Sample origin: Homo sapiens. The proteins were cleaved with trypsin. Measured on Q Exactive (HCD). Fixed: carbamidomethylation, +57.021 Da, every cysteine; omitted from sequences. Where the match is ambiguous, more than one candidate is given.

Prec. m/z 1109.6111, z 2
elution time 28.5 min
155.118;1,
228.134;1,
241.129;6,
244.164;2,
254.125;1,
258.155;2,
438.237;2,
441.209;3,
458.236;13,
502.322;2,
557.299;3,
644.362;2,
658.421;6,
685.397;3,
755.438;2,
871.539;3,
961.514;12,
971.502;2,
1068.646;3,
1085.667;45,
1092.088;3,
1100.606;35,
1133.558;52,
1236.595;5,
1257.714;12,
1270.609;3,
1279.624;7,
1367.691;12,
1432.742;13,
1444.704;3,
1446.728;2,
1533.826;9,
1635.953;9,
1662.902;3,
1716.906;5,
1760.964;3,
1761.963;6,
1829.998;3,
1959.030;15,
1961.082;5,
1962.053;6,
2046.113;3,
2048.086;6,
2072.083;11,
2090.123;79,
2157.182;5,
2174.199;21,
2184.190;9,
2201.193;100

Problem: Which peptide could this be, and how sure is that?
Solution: TRAEVKFEGDTLVNRIELK
Confidence in the match: 0.99

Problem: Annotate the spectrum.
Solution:
ion	m/z
b2-NH3	241.129
b2	258.155
b4-NH3	441.209
b4	458.236
y4	502.322
b5	557.299
y5	658.421
b6	685.397
y6-NH3	755.438
y7	871.539
b8	961.514
b17-NH3^2+	971.502
y9-NH3	1068.646
y9	1085.667
prec-H2O^2+	1100.606
b10	1133.558
y11	1257.714
y13	1533.826
b15	1716.906
y15	1760.964
b16	1829.998
b17	1959.030
y17	1961.082
b18	2072.083